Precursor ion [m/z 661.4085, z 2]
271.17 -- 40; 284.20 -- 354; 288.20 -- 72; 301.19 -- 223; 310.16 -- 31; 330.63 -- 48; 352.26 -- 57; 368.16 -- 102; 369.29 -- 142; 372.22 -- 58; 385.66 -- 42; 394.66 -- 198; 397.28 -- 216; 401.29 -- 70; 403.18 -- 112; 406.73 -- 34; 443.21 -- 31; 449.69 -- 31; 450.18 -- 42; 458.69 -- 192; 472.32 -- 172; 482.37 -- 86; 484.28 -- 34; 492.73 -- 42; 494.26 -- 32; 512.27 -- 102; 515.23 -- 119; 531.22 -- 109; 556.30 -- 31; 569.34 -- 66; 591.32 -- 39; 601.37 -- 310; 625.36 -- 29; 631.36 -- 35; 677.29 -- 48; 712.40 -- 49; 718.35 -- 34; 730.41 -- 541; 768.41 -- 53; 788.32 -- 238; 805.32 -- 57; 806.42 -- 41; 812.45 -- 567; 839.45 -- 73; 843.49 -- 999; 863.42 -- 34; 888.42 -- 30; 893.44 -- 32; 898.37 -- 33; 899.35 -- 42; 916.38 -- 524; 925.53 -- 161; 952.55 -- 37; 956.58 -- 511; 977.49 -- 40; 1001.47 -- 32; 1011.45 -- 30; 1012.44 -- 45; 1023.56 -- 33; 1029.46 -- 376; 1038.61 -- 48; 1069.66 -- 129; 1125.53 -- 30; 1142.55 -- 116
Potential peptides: {"LGLLLPETLAPGK": "strong, 90%"}
Mods: none | Mass error: +0.6 ppm | Bond coverage: 5 of 12
Ion assignments: 301.19 [y3] | 372.22 [y4] | 812.45 [y8] | 406.73 [y8++] | 925.53 [y9] | 1038.61 [y10] | 284.20 [b3] | 397.28 [b4] | 369.29 [a4] | 512.27 [internal PETLA]
Further peaks fit a co-eluting peptide: THEYEQQLIIEEAILR (3+), giving 288.20 [y2] | 368.16 [b3] | 401.29 [y3] | 472.32 [y4] | 531.22 [b4] | 601.37 [y5] | 730.41 [y6] | 788.32 [b6] | 843.49 [y7] | 916.38 [b7] | 956.58 [y8] | 1029.46 [b8] | 1069.66 [y9] | 1142.55 [b9]

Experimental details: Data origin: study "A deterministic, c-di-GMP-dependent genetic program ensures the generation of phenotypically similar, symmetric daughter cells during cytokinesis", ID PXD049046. The sample material stems from Myxococcus xanthus. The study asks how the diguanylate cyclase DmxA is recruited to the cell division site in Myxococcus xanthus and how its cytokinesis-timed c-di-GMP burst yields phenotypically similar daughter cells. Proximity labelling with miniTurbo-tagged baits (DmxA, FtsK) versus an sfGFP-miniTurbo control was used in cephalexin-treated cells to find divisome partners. Sample conditions: material: cells; treatment: biotin 100 µM and cephalexin 35 µg/ml; time: 4 h; medium: 1% CTT liquid medium; extract: streptavidin enrichment of biotinylated proteins, on-bead tryptic digest. Proteins were digested with trypsin. Acquisition details: instrument Orbitrap Exploris 480, fragmentation HCD.